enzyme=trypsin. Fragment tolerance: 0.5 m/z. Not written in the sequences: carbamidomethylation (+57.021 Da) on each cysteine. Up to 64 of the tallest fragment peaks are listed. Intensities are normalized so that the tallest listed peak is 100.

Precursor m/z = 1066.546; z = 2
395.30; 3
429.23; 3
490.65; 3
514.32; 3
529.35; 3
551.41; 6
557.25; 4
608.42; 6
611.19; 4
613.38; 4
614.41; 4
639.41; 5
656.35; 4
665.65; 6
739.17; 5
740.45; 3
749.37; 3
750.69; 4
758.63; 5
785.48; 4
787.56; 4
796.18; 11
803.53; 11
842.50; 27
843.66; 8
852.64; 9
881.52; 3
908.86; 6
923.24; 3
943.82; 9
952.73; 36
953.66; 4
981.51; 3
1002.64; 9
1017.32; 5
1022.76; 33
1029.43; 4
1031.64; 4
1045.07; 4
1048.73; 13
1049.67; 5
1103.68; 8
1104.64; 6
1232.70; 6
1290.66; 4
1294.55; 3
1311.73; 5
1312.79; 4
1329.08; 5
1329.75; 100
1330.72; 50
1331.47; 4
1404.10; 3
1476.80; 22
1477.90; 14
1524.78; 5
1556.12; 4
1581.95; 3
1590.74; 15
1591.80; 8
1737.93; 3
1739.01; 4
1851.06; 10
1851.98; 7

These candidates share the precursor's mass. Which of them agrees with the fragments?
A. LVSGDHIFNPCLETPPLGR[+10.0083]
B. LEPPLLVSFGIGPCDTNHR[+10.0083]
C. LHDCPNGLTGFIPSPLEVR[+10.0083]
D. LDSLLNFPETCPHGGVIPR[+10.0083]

Answer: D
b and y ions matched to peaks: 0 for A, 0 for B, 2 for C and 25 for D.

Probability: 99%
Annotated peaks: y12 (1329.75), y12 13C (1330.72), y17++ (952.73), y8 (842.50), y13 (1476.80), y14 (1590.74), y13 13C (1477.90), b7 (803.53), y14++ (796.18), b17 (1851.06), y9 (1002.64), y15++ (852.64), y17-H2O++ (943.82), y10 (1103.68), y14 13C (1591.80), y8 13C (843.66), b17 13C (1851.98), y11 (1232.70), y12++ (665.65), y10 13C (1104.64), y6 (608.42), y5 (551.41), b6-NH3 (639.41), y12-H2O (1311.73), y13++ (739.17), b13 (1524.78), b16 13C (1739.01), b7-H2O (785.48), b11 (1290.66), b16 (1737.93), b14 (1581.95), y3 (395.30), b4 (429.23), a5 (514.32)